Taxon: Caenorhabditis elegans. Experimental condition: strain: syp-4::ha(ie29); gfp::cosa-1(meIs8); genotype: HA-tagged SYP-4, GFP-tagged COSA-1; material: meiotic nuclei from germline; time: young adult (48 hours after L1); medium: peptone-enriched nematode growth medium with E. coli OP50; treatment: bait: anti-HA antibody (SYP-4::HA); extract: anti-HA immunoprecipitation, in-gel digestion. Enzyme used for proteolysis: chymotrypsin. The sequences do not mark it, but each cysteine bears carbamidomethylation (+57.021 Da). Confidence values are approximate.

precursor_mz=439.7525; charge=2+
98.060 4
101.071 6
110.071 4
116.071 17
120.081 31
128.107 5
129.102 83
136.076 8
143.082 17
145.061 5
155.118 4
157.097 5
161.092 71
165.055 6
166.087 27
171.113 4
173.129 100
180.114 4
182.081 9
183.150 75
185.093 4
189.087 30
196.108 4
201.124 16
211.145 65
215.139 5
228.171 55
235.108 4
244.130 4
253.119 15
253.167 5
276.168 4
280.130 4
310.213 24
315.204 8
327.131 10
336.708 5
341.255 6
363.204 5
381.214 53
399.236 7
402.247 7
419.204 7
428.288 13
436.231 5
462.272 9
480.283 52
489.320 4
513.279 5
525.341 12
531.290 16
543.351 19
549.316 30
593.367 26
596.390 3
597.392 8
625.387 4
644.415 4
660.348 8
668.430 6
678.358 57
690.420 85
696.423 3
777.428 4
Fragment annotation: y1 at 166.087 | y2 at 253.119 | y3 at 381.214 | y4 at 480.283 | y5 at 593.367 | y6 at 690.420 | b2 at 189.087 | y2-H2O at 235.108 | y3-H2O at 363.204 | y4-H2O at 462.272 | y6-H2O++ at 336.708 | a2 at 161.092 | int(PIV) at 310.213 | int(VKS) at 315.204 | int(IVK) at 341.255 | int(IVKS) at 428.288 | int(PIVKS) at 525.341 | immonium F at 120.081
Plausible peptides:
1) TSPIVKSF, 99%
Precursor mass error: -0.5 ppm; Cleavages seen: 6 of 7; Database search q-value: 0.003; Neutral mass: 877.490 Da